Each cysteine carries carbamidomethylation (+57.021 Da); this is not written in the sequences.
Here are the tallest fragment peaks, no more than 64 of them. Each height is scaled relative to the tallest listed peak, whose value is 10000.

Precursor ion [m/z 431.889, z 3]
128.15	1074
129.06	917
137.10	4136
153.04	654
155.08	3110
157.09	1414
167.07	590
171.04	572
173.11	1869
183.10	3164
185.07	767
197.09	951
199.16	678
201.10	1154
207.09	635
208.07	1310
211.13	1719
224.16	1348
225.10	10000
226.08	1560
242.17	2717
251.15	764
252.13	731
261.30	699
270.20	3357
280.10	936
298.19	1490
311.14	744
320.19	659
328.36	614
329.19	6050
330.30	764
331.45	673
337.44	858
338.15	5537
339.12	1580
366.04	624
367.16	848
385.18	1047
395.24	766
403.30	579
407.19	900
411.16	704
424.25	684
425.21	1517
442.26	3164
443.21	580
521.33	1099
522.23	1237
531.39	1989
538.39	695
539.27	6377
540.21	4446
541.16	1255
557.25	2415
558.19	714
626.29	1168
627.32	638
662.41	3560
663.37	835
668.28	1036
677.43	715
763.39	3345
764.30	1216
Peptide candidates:
* SHISDQSPLSSK[Label:13C(6)15N(2)] (prob. 0.99)
Share of listed intensity explained: 52%
Protein match: Lamina-associated polypeptide 2, isoform alpha (TMPO, P42166)
Position in protein: 345-356
Taxon: Homo sapiens
Precursor neutral mass: 1292.645 Da
Ions assigned:
mz,ion
137.10,y1-H2O+
155.08,y1+
197.09,a2+
207.09,b2-H2O+
224.16,y2-H2O+
225.10,b2+
242.17,y2+
270.20,y5++
311.14,y3-H2O+
320.19,b3-H2O+
329.19,y3+
338.15,b3+
407.19,b4-H2O+
424.25,y4-H2O+
425.21,b4+
442.26,y4+
443.21,y4+ iso1
521.33,y5-H2O+
522.23,b5-H2O+ or y5-NH3+
539.27,y5+
626.29,y6+
627.32,y6+ iso1
668.28,b6+

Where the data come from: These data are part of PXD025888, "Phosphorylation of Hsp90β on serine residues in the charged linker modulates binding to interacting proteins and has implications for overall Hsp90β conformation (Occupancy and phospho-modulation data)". The material is from Homo sapiens. The experiment used Orbitrap Fusion as its mass spectrometer. Fragment tolerance: 0.5 m/z.